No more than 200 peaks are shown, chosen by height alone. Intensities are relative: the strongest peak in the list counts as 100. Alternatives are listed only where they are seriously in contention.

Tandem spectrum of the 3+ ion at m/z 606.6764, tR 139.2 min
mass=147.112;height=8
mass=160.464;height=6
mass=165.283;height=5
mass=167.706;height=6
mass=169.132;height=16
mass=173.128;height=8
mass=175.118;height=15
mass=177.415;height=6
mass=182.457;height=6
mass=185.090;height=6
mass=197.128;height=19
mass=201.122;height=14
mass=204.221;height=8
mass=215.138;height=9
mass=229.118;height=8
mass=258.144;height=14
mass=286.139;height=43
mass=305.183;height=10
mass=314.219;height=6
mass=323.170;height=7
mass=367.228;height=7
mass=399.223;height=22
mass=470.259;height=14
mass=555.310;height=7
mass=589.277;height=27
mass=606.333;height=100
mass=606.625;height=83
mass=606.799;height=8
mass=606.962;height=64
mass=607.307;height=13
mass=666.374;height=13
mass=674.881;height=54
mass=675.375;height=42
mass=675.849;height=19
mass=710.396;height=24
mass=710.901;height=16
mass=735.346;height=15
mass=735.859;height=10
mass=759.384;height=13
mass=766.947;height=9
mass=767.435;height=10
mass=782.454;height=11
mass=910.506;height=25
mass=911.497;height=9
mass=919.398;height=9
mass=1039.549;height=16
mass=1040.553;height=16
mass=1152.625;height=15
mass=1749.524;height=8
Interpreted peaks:
y1: 147.112
y3: 305.183
y7: 782.454
y9: 910.506
y10: 1039.549
y11: 1152.625
y13^2+: 674.881
y14^2+: 710.396
y15^2+: 766.947
b2: 286.139
b3: 399.223
b4: 470.259
b6: 666.374
y4-17^2+: 201.122
a2: 258.144
PV-28 internal: 169.132
PV internal: 197.128
DI internal: 229.118
y14^2+ isotope: 710.901
y10 isotope: 1040.553
Peptide candidates:
- (+57.02)-IDIAPVLEGAVQHIASK, more likely than not, 65%
- ID(+57.02)IAPVLEGAVQHIASK, less likely, 5%
Localization is not certain.
Neutral mass: 1817.007 Da

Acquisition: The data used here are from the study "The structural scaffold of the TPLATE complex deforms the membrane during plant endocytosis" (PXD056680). The biological material was derived from Arabidopsis thaliana. The sample was digested using trypsin.